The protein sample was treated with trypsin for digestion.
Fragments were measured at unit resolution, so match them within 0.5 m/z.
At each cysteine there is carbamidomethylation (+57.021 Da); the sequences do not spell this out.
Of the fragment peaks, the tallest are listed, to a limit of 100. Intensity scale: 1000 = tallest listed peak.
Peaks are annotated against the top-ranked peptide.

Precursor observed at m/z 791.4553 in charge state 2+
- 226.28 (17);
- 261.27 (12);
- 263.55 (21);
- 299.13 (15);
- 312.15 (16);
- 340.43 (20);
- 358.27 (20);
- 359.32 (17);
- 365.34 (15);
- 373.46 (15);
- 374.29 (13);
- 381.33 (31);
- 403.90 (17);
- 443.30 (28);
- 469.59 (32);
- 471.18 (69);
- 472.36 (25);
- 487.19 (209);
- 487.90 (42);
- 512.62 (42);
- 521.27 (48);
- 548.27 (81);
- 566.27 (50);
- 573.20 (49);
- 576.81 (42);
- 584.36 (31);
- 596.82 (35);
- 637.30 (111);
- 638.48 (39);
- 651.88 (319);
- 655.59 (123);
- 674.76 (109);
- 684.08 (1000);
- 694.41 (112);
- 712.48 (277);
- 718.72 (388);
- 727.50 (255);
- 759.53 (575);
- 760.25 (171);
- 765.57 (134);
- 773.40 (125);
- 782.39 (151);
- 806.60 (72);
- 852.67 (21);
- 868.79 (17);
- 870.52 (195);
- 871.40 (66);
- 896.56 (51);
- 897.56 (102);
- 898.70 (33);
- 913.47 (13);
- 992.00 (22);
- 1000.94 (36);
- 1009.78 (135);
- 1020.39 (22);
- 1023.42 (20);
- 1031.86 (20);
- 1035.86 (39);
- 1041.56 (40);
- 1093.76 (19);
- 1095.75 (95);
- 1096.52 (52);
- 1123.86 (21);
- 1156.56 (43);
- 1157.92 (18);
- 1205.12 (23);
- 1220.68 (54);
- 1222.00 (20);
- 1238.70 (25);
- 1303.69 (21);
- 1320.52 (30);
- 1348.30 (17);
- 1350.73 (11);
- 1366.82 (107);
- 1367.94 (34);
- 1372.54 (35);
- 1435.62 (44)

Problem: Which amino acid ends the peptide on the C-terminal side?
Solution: K, that is, lysine.

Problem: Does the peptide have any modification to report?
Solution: Yes, report oxidation on M5.

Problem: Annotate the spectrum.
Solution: y4 at 487.19, y6 at 712.48, y8 at 896.56, y9 at 1009.78, y10 at 1156.56, y12 at 1366.82, y12++ at 684.08, b8 at 870.52, b10 at 1095.75, b13++ at 718.72, y6-H2O at 694.41, y7-H2O at 765.57, b8-H2O at 852.67, b12-H2O++ at 651.88, b8 13C at 871.40, y12 13C at 1367.94

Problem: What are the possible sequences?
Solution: SKPLM[Oxidation]LIAPKPQDK
ID confidence: 99%

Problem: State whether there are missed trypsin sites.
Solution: Missed cleavages: none.